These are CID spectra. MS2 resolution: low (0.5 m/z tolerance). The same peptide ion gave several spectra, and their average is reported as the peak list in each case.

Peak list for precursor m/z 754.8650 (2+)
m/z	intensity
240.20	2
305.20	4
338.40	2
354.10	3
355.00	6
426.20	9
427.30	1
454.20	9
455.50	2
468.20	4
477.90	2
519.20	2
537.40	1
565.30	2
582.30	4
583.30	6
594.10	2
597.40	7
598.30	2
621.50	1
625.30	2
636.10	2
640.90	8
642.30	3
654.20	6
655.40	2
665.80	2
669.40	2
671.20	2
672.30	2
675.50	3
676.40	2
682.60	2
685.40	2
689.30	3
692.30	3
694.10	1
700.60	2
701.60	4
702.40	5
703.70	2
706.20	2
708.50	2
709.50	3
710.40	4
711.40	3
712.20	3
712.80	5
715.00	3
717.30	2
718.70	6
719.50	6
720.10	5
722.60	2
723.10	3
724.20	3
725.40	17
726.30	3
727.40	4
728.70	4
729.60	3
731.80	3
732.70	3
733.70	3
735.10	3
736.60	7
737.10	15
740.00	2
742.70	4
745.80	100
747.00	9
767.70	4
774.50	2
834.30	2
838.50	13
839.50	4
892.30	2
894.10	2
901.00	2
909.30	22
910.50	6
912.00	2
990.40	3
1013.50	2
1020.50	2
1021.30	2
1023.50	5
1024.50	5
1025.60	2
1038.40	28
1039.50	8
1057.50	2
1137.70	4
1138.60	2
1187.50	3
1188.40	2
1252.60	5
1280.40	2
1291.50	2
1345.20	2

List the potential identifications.
QQDVEALQEYSAK [0.99]

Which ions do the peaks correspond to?
  305.20 y3
  454.20 b4-NH3
  468.20 y4
  582.30 b5-H2O
  583.30 b5-NH3
  597.40 y5
  598.30 y5 13C
  654.20 b6-NH3
  725.40 y6
  726.30 y6 13C
  745.80 prec-H2O 2+
  838.50 y7
  839.50 y7 13C
  909.30 y8
  1020.50 y9-H2O
  1023.50 b9-H2O
  1024.50 b9-NH3
  1025.60 b9-NH3 13C
  1038.40 y9
  1039.50 y9 13C
  1137.70 y10
  1138.60 y10 13C
  1187.50 b10-NH3
  1188.40 b10-NH3 13C
  1252.60 y11

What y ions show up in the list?
y3, y4, y5, y6, y7, y8, y9, y10 and y11.